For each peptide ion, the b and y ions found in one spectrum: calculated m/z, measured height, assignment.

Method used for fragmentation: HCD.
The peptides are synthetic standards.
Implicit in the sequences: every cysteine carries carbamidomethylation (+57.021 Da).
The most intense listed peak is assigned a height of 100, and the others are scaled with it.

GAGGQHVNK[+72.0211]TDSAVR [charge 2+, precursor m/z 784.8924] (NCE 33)
- 129.066	4% "b2"
- 175.119	100% "y1"
- 186.087	9% "b3"
- 243.109	13% "b4"
- 371.167	9% "b5"
- 607.295	17% "b7"
- 697.837	11% "b14^2"
- 1224.560	13% "b12"

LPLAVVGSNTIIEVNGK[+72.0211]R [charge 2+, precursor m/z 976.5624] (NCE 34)
- 175.119	20% "y1"
- 211.144	29% "b2"
- 324.228	15% "b3"
- 395.265	35% "b4"
- 432.257	4% "y3"
- 494.334	21% "b5"
- 546.299	10% "y4"
- 593.402	6% "b6"
- 645.368	11% "y5"
- 774.410	11% "y6"
- 887.495	17% "y7"
- 1000.579	11% "y8"
- 1101.626	10% "y9"
- 1215.669	15% "y10"
- 1302.701	20% "y11"
- 1359.723	100% "y12"
- 1458.791	80% "y13"
- 1557.859	26% "y14"
- 1628.897	15% "y15"
- 1741.981	5% "y16"

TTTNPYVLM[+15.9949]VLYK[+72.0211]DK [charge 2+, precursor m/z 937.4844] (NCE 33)
- 147.113	48% "y1"
- 203.103	50% "b2"
- 262.140	37% "y2"
- 418.193	9% "b4"
- 462.256	85% "y3"
- 625.319	100% "y4"
- 728.891	11% "y11^2"
- 738.403	67% "y5"
- 837.472	57% "y6"
- 984.507	43% "y7"
- 1097.591	58% "y8"
- 1196.660	30% "y9"
- 1359.723	18% "y10"
- 1456.776	41% "y11"
- 1570.819	8% "y12"

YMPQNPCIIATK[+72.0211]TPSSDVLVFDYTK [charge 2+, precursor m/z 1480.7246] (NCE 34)
- 147.113	14% "y1"
- 248.160	21% "y2"
- 295.111	9% "b2"
- 411.224	36% "y3"
- 520.222	9% "b4"
- 526.251	39% "y4"
- 634.265	7% "b5"
- 673.319	100% "y5"
- 772.388	60% "y6"
- 885.472	39% "y7"
- 984.540	26% "y8"
- 988.958	25% "b17^2"
- 1099.567	9% "y9"
- 1186.599	9% "y10"
- 1273.631	7% "y11"
- 1370.684	99% "y12"
- 1399.193	99% "y24^2"
- 1471.731	41% "y13"
- 1671.848	12% "y14"
- 1772.895	20% "y15"
- 1843.932	20% "y16"
- 1957.016	8% "y17"

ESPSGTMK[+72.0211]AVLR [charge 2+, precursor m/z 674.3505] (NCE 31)
- 175.119	24% "y1"
- 217.082	6% "b2"
- 288.203	17% "y2"
- 314.135	1% "b3"
- 387.271	13% "y3"
- 395.236	5% "y6^2"
- 401.167	1% "b4"
- 445.760	1% "y7^2"
- 458.188	1% "b5"
- 458.309	24% "y4"
- 474.271	2% "y8^2"
- 517.787	3% "y9^2"
- 559.236	2% "b6"
- 566.313	100% "y10^2"
- 587.295	1% "b11^2"
- 609.829	6% "y11^2"
- 658.425	28% "y5"
- 789.465	31% "y6"
- 890.392	1% "b8"
- 890.513	20% "y7"
- 947.534	41% "y8"
- 1034.566	48% "y9"
- 1060.498	1% "b10"
- 1131.619	21% "y10"
- 1218.651	1% "y11"

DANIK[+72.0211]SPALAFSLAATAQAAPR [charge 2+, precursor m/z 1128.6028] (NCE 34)
- 175.119	22% "y1"
- 187.071	11% "b2"
- 272.172	24% "y2"
- 301.114	44% "b3"
- 414.198	8% "b4"
- 414.246	6% "y4"
- 542.305	6% "y5"
- 613.342	7% "y6"
- 614.314	8% "b5"
- 701.346	9% "b6"
- 714.389	9% "y7"
- 785.426	10% "y8"
- 856.464	18% "y9"
- 969.548	9% "y10"
- 1056.580	26% "y11"
- 1203.648	23% "y12"
- 1274.685	39% "y13"
- 1387.769	14% "y14"
- 1555.859	100% "y16"
- 1642.891	54% "y17"
- 1643.864	41% "b16"
- 1843.007	16% "y18"

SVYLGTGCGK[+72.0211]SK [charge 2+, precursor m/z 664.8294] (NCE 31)
- 147.113	33% "y1"
- 187.108	83% "b2"
- 234.145	25% "y2"
- 350.171	100% "b3"
- 433.705	7% "y8^2"
- 434.261	23% "y3"
- 463.255	1% "b4"
- 490.247	1% "y9^2"
- 491.282	50% "y4"
- 591.777	12% "b11^2"
- 651.313	1% "y5"
- 708.334	23% "y6"
- 809.382	1% "y7"
- 866.404	52% "y8"
- 895.398	1% "b9"
- 1095.514	2% "b10"
- 1182.546	1% "b11"

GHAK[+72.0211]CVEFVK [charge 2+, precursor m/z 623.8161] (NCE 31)
- 147.113	100% "y1"
- 195.088	83% "b2"
- 246.181	29% "y2"
- 266.125	36% "b3"
- 393.250	25% "y3"
- 466.241	7% "b4"
- 522.292	7% "y4"
- 550.763	8% "b9^2"

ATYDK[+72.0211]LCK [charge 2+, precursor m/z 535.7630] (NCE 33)
- 147.113	69% "y1"
- 173.092	100% "b2"
- 451.182	4% "b4"
- 651.298	4% "b5"
- 764.383	3% "b6"

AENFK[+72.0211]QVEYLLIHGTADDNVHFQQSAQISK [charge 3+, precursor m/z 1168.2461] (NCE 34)
- 147.113	18% "y1"
- 201.087	51% "b2"
- 234.145	36% "y2"
- 315.130	100% "b3"
- 347.229	24% "y3"
- 381.211	27% "y7^2"
- 462.198	40% "b4"
- 475.287	16% "y4"
- 633.357	15% "y6"
- 662.314	22% "b5"
- 889.474	23% "y8"
- 923.440	19% "y17^2"
- 991.969	32% "y18^2"
- 1036.542	38% "y9"
- 1161.595	21% "y21^2"
- 1173.601	32% "y10"
- 1294.631	14% "b10"
- 1307.632	21% "b22^2"
- 1307.648	21% "y23^2"
- 1501.739	16% "y13"
- 1845.873	16% "y17"
- 1982.932	14% "y18"

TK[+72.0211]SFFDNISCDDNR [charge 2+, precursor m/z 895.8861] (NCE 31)
- 175.119	29% "y1"
- 289.162	44% "y2"
- 302.171	69% "b2"
- 389.203	100% "b3"
- 404.189	20% "y3"
- 519.216	12% "y4"
- 536.271	6% "b4"
- 701.788	1% "y11^2"
- 798.367	1% "b6"
- 1025.494	2% "b8"
- 1112.526	1% "b9"
- 1502.610	1% "b12"

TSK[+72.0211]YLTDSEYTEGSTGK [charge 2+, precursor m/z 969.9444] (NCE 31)
- 147.113	11% "y1"
- 189.087	5% "b2"
- 204.134	15% "y2"
- 305.182	12% "y3"
- 389.203	100% "b3"
- 392.214	16% "y4"
- 449.235	59% "y5"
- 552.266	43% "b4"
- 578.278	33% "y6"
- 665.350	7% "b5"
- 679.326	41% "y7"
- 681.309	1% "b11^2"
- 766.398	5% "b6"
- 842.389	31% "y8"
- 968.457	1% "b8"
- 971.432	19% "y9"
- 1058.464	35% "y10"
- 1097.500	1% "b9"
- 1173.491	42% "y11"
- 1274.538	91% "y12"
- 1361.611	1% "b11"
- 1387.622	62% "y13"
- 1550.686	41% "y14"
- 1750.802	1% "y15"

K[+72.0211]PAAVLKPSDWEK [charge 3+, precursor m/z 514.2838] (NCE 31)
- 147.113	32% "y1"
- 276.155	8% "y2"
- 289.134	1% "y4^2"
- 298.176	11% "b2"
- 332.650	1% "y5^2"
- 369.213	17% "b3"
- 381.177	42% "y6^2"
- 390.753	2% "b7^2"
- 439.279	2% "b8^2"
- 440.250	22% "b4"
- 445.224	8% "y7^2"
- 462.235	20% "y3"
- 501.766	2% "y8^2"
- 539.319	32% "b5"
- 540.308	13% "b10^2"
- 551.301	4% "y9^2"
- 577.262	5% "y4"
- 586.819	6% "y10^2"
- 622.338	12% "y11^2"
- 633.348	1% "b11^2"
- 652.403	17% "b6"
- 664.294	15% "y5"
- 670.864	49% "y12^2"
- 697.869	1% "b12^2"
- 761.346	100% "y6"
- 780.498	1% "b7"
- 889.441	14% "y7"
- 1002.525	12% "y8"
- 1079.609	1% "b10"
- 1101.594	3% "y9"
- 1172.631	4% "y10"
- 1243.668	1% "y11"
- 1265.689	1% "b11"